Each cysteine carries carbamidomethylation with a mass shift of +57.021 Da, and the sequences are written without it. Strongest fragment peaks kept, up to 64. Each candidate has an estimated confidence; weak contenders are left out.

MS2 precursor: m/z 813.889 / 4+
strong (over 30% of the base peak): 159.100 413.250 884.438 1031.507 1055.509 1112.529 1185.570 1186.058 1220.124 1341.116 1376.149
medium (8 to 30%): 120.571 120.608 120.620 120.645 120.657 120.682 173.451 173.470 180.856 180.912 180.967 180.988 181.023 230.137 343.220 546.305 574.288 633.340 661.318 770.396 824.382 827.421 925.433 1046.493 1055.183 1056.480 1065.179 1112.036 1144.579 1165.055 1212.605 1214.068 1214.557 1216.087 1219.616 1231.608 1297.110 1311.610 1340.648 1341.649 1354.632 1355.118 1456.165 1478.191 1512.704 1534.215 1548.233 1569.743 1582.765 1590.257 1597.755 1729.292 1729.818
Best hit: VALMGGSHGGFLSCHLIGQYPETYSACIAR (confidence 99%)
PTMs: only the fixed ones; Chemical formula: C142H218N40O42S3; Monoisotopic mass: 3251.5314 Da; Matched intensity: 47%; From protein: Acylamino-acid-releasing enzyme (Apeh, Q8R146)
Annotated peaks: z1 159.10, z2 230.14, z3 343.22, c6 546.31, z5 574.29, c7 633.34, z6 661.32, c8 770.40, z7 824.38, c9 827.42, c10 884.44, z8 925.43, c11 1031.51, z29^3 1046.49, z19^2 1112.04, z19^2 iso1 1112.53, c12 1144.58, c22^2 1165.06, z20^2 1185.57, z21^2 1214.07, c13 1231.61, c24^2 1297.11, c25^2 1340.65, z24^2 1354.63, c26^2 1376.15, c27^2 1456.17, c28^2 1512.70, c29^2 1548.23

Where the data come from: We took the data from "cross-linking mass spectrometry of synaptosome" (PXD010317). The origin of the sample is Mus musculus. The sample: run type: fraction series; strain: C57BL/6; material: hippocampus; extract: synaptosome fraction; treatment: DSSO cross-linking; fraction: SCX fraction 17. enzyme=trypsin. Acquired on LTQ Orbitrap Elite with ETD.